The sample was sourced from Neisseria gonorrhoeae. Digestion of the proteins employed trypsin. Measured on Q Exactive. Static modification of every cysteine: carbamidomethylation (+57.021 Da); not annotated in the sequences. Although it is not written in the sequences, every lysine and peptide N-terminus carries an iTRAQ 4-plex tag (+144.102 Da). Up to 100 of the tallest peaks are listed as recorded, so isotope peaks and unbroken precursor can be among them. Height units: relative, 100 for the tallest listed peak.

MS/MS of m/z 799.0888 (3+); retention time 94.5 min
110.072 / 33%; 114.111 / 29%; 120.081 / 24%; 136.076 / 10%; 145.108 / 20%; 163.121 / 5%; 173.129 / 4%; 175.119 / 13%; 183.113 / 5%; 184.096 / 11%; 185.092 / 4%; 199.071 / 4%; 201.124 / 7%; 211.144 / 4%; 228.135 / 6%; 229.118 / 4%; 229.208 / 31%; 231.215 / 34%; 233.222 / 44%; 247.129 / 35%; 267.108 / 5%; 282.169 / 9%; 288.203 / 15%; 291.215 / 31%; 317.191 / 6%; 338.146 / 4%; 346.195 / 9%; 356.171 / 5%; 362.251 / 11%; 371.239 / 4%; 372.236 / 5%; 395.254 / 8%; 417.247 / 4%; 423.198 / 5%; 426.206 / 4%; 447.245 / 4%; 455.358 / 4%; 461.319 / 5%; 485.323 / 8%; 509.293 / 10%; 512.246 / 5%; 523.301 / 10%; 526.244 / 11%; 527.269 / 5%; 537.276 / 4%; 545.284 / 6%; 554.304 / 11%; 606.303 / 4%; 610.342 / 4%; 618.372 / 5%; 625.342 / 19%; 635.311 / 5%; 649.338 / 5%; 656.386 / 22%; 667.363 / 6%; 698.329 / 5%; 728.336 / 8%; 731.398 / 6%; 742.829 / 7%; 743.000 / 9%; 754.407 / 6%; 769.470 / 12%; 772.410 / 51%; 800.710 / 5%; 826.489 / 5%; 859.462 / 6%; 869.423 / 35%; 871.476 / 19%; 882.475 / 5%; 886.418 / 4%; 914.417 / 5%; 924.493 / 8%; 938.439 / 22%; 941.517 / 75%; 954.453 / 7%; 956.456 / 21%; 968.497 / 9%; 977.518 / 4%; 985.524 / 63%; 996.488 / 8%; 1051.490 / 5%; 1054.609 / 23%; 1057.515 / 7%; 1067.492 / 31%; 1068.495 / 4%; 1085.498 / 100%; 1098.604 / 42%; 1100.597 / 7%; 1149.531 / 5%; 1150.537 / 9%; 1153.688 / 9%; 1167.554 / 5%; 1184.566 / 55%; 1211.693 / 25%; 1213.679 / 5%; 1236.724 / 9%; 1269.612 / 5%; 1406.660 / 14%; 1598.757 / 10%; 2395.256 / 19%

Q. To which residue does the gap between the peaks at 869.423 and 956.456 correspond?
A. A difference of 87.033 is observed; it matches serine (S), residue mass 87.032.

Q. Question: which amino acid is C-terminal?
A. R, arginine.

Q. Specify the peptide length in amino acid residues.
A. Residue count: 20.

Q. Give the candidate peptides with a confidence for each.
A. HINTGSDSEVLLNVFAHELR
Match confidence: high
Alternatives: none in contention

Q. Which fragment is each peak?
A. y(1) 175.119, y(2) 288.203, y(3) 417.247, y(4) 554.304, y(5) 625.342, y(6) 772.410, y(7) 871.476, y(8) 985.524, y(9) 1098.604, y(10) 1211.693, b(1) 282.169, b(2) 395.254, b(3) 509.293, b(4) 610.342, b(5) 667.363, b(7) 869.423, b(8) 956.456, b(9) 1085.498, b(10) 1184.566, y(4)-NH3 537.276, y(8)-NH3 968.497, b(7)-H2O 2+ 426.206, b(8)-H2O 938.439, b(9)-H2O 1067.492, prec 2395.256, int. EV-CO 201.124, int. IN 228.135, int. EV 229.118, int. HE 267.108, int. AHE 338.146, int. FAH 356.171, immonium H 110.072, immonium F 120.081, intact tag 145.108, reporter 114.111, b(9)-H2O iso1 1068.495

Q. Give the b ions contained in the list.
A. b1, b2, b3, b4, b5, b7, b8, b9 and b10.